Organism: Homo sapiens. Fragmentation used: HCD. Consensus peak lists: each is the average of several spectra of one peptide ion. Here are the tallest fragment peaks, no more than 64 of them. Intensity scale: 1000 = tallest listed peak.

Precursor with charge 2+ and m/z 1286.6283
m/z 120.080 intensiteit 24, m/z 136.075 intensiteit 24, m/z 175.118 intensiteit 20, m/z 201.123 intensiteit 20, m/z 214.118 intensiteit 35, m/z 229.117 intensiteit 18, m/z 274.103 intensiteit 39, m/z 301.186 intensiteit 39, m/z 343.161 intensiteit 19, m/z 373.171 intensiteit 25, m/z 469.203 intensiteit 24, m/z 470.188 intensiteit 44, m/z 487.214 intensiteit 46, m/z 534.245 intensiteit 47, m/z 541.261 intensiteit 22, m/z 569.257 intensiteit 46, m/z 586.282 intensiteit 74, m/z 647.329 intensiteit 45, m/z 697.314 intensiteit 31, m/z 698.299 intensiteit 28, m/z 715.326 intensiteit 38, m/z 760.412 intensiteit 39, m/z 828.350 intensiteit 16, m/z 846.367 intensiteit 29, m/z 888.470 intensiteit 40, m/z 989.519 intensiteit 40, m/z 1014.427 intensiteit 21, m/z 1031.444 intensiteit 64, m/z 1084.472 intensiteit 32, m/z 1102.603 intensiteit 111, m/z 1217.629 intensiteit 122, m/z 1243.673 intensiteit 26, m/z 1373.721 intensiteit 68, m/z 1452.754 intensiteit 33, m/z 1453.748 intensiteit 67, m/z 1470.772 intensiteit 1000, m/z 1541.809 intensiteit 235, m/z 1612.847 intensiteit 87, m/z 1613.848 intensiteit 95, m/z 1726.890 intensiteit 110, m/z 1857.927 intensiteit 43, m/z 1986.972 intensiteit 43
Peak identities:
y_1 +R: 175.118
y_4 +NNM: 534.245
y_5 +L: 647.329
y_6 +L: 760.412
y_7 +Q: 888.470
y_8 +T: 989.519
y_9 +L: 1102.603
y_10 +D: 1217.629
y_12 +GV: 1373.721
y_13 +P: 1470.772
y_14 +A: 1541.809
y_15 +A: 1612.847
y_16 +N: 1726.890
y_17 +M: 1857.927
y_18 +E: 1986.972
b_3 +TGD: 274.103
b_4 +V: 373.171
b_5 +N: 487.214
b_6 +V: 586.282
b_7 +E: 715.326
b_8 +M: 846.367
b_10 +NA: 1031.444
y_13-H2O: 1452.754
y_13-NH3: 1453.748
b_5-H2O: 469.203
b_5-NH3: 470.188
b_6-NH3: 569.257
b_7-H2O: 697.314
b_7-NH3: 698.299
b_8-H2O: 828.350
b_10-NH3: 1014.427
b_11-H2O: 1084.472
internal VE-CO: 201.123
internal VN: 214.118
internal VE: 229.117
internal NVE: 343.161
y_15 M+1: 1613.848
Interpretation: TGDVNVEMNAAPGVDLTQLLNNMR 99%
Mods: none
Chemical formula: C106H178N32O38S2
Calculated monoisotopic mass: 2571.2421 Da
Intensity explained: 96%
Bond coverage: 18 of 23
Protein: Keratin, type I cytoskeletal 10 (KRT10, P13645)
Stretches of unproven order: T1-D3, G13-V14, N21-M23